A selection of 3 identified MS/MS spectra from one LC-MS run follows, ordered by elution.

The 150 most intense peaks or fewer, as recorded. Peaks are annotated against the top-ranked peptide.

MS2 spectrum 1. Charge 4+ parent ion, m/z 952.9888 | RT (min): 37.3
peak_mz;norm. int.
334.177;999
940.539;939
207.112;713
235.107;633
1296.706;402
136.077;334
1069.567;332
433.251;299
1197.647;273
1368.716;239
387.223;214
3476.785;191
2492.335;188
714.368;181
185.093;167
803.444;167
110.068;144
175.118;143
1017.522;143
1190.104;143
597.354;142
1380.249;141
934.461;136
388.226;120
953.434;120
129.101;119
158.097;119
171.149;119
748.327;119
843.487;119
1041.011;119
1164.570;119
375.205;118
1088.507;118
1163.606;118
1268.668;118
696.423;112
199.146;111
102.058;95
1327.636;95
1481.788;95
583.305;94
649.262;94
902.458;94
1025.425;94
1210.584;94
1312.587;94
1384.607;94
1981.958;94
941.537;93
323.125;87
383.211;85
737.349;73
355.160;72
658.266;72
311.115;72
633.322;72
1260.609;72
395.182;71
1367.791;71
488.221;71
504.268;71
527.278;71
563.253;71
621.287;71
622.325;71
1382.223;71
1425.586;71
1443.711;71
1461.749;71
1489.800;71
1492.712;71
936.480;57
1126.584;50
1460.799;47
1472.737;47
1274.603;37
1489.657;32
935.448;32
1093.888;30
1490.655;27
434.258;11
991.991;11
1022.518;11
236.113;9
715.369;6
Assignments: y1 at 175.118, y3(2+) at 207.112, y5 at 597.354, y6 at 696.423, y7 at 843.487, y8 at 940.539, y9 at 1069.567, y10 at 1197.647, y11 at 1296.706, y14(2+) at 803.444, y20(2+) at 1190.104, y21 at 2492.335, b2 at 235.107, b3 at 334.177, b4 at 433.251, int(VV-CO) at 171.149, int(VV) at 199.146, int(QEP) at 355.160, imm(Y) at 136.077, b2 M+1 at 236.113, b4 M+1 at 434.258, y8 M+1 at 941.537
Top hit: AYVVVNDAGYHQLISHWLHTHAVQEPFVIATHR [probable]
Matched intensity: 52%; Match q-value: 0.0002; Precursor neutral mass: 3807.926 Da

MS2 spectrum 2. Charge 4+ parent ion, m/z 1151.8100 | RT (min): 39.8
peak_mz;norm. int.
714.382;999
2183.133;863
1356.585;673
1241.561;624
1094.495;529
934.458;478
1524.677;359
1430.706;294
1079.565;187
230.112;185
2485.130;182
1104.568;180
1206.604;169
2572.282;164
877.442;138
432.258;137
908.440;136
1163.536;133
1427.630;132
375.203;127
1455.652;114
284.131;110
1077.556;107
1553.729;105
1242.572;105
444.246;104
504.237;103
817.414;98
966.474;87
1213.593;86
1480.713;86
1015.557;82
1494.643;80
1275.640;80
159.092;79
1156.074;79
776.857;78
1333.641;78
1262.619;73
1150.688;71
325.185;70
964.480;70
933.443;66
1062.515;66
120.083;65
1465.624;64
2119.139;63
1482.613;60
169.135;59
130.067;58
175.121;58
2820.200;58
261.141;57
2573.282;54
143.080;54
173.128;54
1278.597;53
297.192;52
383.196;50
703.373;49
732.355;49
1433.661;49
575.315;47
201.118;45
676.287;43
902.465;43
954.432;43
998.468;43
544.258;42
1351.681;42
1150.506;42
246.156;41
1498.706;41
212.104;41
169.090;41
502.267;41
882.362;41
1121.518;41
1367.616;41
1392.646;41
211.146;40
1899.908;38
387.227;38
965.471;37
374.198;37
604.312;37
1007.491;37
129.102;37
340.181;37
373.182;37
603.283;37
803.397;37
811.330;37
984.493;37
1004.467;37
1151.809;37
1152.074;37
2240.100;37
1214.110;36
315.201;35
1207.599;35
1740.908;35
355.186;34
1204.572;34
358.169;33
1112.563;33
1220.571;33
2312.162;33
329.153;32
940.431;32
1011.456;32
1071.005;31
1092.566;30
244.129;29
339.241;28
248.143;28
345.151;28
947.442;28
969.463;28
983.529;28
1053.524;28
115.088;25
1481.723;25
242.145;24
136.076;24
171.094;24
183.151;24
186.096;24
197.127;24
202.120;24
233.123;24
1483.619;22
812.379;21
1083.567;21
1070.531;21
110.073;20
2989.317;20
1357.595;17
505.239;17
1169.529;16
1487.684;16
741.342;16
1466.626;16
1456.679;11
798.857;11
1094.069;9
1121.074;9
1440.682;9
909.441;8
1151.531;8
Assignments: y1 at 175.121, y3 at 432.258, y7 at 933.443, y8 at 1062.515, y9 at 1163.536, y10 at 1262.619, y11 at 1333.641, y12 at 1480.713, y21(2+) at 1220.571, y32(3+) at 1213.593, b3 at 339.241, b8 at 966.474, b9 at 1079.565, b25(2+) at 1392.646, b27(2+) at 1498.706, y12-NH3(2+) at 732.355, y15-NH3(2+) at 902.465, b9-CH4SO at 1015.557, b26-NH3(2+) at 1440.682, b28-H2O(2+) at 1553.729, prec(4+) at 1151.809, imm(H) at 110.073, imm(F) at 120.083, imm(Y) at 136.076, y12 M+1 at 1481.723
Top hit: KPIGM[Oxidation]FFELPVGEFTVNNKGC[Carbamidomethyl]EDTGLVQFAVTEYSNHEKR [probable]
Matched intensity: 13%; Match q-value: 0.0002; From protein: Dimeric phloem specific lectin PP2 (E5676_scaffold302G00020, A0A5D3CK31); Location: 168-207; Precursor neutral mass: 4603.211 Da

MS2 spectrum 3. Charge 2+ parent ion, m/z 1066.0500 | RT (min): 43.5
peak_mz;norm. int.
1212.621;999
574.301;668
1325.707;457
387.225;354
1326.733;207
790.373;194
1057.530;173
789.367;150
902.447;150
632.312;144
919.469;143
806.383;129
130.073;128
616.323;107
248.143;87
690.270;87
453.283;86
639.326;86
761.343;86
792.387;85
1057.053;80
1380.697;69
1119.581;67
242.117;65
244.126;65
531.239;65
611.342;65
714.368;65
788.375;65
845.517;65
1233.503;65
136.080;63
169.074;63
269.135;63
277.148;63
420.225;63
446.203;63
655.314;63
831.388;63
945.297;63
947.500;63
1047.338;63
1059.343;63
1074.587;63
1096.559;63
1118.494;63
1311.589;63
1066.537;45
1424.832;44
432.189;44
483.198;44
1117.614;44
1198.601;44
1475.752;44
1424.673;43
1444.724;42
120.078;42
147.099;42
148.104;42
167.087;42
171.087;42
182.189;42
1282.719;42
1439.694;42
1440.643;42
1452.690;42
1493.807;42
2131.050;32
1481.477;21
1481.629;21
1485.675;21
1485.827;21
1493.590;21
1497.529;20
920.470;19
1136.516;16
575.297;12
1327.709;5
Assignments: y3 at 420.225, y5 at 574.301, y11 at 1212.621, y12 at 1325.707, b7 at 806.383, b8 at 919.469, b13 at 1444.724, b7-H2O at 788.375, b7-NH3 at 789.367, b8-NH3 at 902.447, b11-H2O at 1198.601, a2 at 248.143, prec-H2O(2+) at 1057.053, prec-NH3(2+) at 1057.530, int(YGPN) at 432.189, imm(F) at 120.078, b8 M+1 at 920.470
Top hit: QFYGPNVLPAEDLLPGWSK [probable]
Matched intensity: 46%; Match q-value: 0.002; Precursor neutral mass: 2130.085 Da

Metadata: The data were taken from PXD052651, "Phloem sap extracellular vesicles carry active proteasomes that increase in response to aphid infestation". Biological source: Cucumis melo var. momordica. The sample: material: phloem sap extracellular vesicles. For digestion, trypsin was used. Instrument = TripleTOF 5600.